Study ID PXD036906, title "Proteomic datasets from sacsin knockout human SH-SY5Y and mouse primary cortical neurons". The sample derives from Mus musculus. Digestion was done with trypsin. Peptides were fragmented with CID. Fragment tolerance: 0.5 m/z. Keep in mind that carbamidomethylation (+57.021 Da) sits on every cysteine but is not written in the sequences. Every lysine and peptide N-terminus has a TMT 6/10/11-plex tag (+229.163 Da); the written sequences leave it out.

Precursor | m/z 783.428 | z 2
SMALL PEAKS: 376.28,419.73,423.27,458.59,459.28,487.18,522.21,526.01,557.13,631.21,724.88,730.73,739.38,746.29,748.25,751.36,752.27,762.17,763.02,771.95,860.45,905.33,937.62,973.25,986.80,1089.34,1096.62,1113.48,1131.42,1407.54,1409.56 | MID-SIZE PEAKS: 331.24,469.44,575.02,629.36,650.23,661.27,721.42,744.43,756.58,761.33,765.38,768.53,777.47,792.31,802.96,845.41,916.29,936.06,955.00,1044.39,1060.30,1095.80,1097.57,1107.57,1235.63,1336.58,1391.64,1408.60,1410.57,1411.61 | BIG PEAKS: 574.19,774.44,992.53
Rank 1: TQDSIAAGASFLR - 0.99
PTMs: only the fixed ones
Bonds covered: 10 of 12
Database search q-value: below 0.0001
Organism: Mus musculus
Measured neutral mass: 1564.841 Da
Order not shown by the fragments: G8-A9, F11-L12
Marked peaks:
522.21	y4
650.23	y6
721.42	y7
792.31	y8
905.33	y9
992.53	y10
1107.57	y11
1235.63	y12
331.24	b1
459.28	b2
574.19	b3
661.27	b4
845.41	b6
916.29	b7
1044.39	b9
1131.42	b10
1391.64	b12
557.13	b3-NH3
1113.48	b10-H2O
746.29	a5
575.02	b3 isotope